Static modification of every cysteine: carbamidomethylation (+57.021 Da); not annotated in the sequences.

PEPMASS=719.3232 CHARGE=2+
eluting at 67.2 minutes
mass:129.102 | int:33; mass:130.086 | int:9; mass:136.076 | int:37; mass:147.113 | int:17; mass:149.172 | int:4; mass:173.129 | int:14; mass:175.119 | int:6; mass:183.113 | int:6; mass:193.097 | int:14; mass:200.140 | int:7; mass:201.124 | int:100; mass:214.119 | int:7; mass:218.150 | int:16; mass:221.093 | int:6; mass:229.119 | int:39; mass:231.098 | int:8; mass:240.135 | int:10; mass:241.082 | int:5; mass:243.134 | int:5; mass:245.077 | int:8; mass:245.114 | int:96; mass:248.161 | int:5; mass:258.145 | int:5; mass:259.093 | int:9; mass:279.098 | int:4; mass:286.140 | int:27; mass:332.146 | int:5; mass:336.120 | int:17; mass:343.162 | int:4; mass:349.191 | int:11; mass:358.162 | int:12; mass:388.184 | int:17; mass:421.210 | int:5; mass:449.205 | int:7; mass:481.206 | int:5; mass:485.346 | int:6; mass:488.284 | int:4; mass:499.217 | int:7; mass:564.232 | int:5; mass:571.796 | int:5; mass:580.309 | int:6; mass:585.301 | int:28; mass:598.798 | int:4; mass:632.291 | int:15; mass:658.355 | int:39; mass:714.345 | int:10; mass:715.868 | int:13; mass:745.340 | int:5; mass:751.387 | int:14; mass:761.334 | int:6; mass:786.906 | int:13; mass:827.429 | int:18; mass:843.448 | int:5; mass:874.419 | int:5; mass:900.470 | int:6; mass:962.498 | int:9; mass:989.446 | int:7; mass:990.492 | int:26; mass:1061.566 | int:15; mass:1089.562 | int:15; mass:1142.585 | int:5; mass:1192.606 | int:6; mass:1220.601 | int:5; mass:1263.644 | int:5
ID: DLGYDLEKN[Deamidated]GSPE
Est. probability: 95%
Monoisotopic mass: 1436.6307 Da | Mass error: +0.8 ppm | Bond coverage: 8 of 12 | Taxon: Fusobacterium nucleatum | Observed mass: 1436.632 Da | Residues the ladder does not order: D1-L2, K8-G10, P12-E13
Assigned peaks:
a(2)	201.124
y(2)	245.114
b(2)	229.119
Y immonium	136.076
b(3)	286.140
GYD internal	336.120
KN[Deamidated]GS internal	388.184
y(6)	632.291
GY-CO internal	193.097
DLE internal	358.162
y(9)	989.446
b(4)	449.205
y(7)	761.334
GY internal	221.093
y(8)	874.419
y(3)	332.146
b(5)	564.232
a(3)	258.145
a(4)	421.210
LE internal	243.134
YD internal	279.098

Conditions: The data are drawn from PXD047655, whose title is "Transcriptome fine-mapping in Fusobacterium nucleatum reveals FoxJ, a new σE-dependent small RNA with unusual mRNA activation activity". organism=Fusobacterium nucleatum subsp. nucleatum ATCC 23726. Conditions of this sample: strain: ATCC 23726; material: cells; genome: NZ_CP028109.1. Digested with trypsin. Instrument: Orbitrap Fusion, HCD.